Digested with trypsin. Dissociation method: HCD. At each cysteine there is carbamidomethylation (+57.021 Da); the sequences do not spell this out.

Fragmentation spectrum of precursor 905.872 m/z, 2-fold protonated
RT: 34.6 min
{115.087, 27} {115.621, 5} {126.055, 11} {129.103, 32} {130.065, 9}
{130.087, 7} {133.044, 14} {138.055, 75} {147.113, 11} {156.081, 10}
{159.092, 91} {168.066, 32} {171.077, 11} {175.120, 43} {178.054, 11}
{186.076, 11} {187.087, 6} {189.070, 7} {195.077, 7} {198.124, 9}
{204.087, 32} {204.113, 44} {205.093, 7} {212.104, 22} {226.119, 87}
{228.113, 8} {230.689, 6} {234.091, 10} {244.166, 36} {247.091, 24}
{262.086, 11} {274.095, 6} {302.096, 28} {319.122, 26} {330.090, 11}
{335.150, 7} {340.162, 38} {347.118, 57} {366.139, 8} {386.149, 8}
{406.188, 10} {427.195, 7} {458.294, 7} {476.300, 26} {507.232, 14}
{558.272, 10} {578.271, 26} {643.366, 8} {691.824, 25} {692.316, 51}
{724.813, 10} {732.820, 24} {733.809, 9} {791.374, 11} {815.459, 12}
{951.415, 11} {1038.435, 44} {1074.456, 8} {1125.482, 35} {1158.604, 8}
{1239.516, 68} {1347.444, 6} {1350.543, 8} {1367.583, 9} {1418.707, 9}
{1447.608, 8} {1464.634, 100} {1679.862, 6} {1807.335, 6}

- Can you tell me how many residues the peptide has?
  15 residues.

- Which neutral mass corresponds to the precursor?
  Using (m/z − 1.00728) × 2, the mass is 1809.729 Da.

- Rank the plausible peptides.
  WCPQNSSCVNATACR 99%

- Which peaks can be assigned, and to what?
  133.044 is imm C(cam); 159.092 is imm W; 175.120 is y1; 198.124 is internal-PQ-28; 226.119 is internal-PQ; 319.122 is a2; 335.150 is y2; 340.162 is internal-PQN; 347.118 is b2; 386.149 is internal-CPQ; 406.188 is y3; 427.195 is internal-PQNS; 507.232 is y4; 578.271 is y5; 692.316 is y6; 732.820 is y13^2; 951.415 is y8; 1125.482 is y10; 1239.516 is y11; 1350.543 is y12-17; 1367.583 is y12; 1447.608 is y13-17; 1464.634 is y13